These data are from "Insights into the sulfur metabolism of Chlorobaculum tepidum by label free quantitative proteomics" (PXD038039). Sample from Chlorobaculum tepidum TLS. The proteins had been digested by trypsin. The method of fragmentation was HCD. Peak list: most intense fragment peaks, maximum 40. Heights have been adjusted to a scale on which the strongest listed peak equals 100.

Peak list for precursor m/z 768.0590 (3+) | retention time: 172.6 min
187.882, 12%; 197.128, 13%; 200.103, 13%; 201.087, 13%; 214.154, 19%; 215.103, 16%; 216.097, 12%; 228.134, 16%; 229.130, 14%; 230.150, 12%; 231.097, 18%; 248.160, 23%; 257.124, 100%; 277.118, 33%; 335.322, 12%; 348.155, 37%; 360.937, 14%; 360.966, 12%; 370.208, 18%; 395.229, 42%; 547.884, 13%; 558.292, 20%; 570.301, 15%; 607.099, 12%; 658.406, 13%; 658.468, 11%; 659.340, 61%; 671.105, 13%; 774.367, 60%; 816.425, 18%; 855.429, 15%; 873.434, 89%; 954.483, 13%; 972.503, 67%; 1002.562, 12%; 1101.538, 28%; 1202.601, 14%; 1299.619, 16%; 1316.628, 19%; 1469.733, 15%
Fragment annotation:
248.16  y2
395.23  y3
558.29  y4
659.34  y5
774.37  y6
972.50  y8
1101.54  y9
1202.60  y10
1316.63  y11
257.12  b3
370.21  b4
816.43  b8
230.15  y2-18
1299.62  y11-17
855.43  b9-18
229.13  a3
200.10  internal AQ
201.09  internal EA
215.10  internal VD
216.10  internal NT
228.13  internal LN
231.10  internal TE
277.12  internal FE
348.16  internal FEA
Best match: GAQIFEAVGLNTEVVDTYFTK
Estimated confidence: almost certain, 99%
Alternatives: n/a
Formula: C105H160N24O34
Calculated monoisotopic mass: 2301.1529 Da
Precursor error: +1.0 ppm
Cleavages seen: 12 of 20
Protein match: Glutamate synthase [NADPH] large chain (gltB, Q8KFC6)
Residues: 750-770
Protein's organism: Chlorobaculum tepidum
Observed mass: 2301.155 Da
Residues whose order the peaks leave open: G1-Q3, F5-V8, G9-L10, T20-K21